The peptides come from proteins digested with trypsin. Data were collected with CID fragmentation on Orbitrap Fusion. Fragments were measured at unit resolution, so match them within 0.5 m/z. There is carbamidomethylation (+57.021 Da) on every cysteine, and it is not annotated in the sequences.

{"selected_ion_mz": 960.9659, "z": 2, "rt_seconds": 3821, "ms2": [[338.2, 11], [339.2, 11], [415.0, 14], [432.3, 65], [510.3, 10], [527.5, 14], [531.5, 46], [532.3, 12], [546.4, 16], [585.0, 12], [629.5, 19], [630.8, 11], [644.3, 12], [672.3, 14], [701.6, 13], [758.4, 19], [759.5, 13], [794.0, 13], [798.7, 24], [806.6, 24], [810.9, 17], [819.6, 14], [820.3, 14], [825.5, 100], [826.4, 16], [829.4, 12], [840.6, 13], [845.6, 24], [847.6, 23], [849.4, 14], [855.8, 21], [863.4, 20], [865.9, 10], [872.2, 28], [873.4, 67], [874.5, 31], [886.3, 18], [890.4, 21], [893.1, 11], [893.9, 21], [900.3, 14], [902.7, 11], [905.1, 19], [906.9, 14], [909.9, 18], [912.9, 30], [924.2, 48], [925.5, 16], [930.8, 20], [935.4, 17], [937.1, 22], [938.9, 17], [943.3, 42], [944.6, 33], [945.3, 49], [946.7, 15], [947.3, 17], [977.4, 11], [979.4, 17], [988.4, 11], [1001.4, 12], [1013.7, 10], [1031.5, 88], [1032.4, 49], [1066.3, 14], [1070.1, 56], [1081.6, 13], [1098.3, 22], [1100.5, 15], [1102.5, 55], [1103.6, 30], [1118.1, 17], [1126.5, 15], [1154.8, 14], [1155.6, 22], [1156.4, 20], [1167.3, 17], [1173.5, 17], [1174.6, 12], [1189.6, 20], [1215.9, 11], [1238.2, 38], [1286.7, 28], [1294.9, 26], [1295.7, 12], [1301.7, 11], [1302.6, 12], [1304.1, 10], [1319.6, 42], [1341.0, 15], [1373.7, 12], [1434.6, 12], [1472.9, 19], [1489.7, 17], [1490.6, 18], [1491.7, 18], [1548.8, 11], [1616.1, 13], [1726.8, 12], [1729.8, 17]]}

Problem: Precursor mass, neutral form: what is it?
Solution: 1919.917 Da [(m/z − 1.00728) × 2].

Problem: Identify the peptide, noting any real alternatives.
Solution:
#1 GMIADDESASADNIVGSLR	high

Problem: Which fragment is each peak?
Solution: 432.3 (y4+) | 531.5 (y5+ +V) | 644.3 (y6+ +I) | 758.4 (y7+ +N) | 873.4 (y8+ +D) | 944.6 (y9+ +A) | 1031.5 (y10+ +S) | 1102.5 (y11+ +A) | 1189.6 (y12+ +S) | 1548.8 (y15+ +DDE) | 890.4 (b9+) | 977.4 (b10+ +S) | 1489.7 (b15+) | 1301.7 (y13-NH3+) | 1729.8 (b18-NH3+) | 532.3 (y5+ isotope) | 874.5 (y8+ isotope) | 1032.4 (y10+ isotope) | 1103.6 (y11+ isotope) | 1302.6 (y13-NH3+ isotope) | 1490.6 (b15+ isotope)

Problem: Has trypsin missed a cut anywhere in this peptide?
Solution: It has none.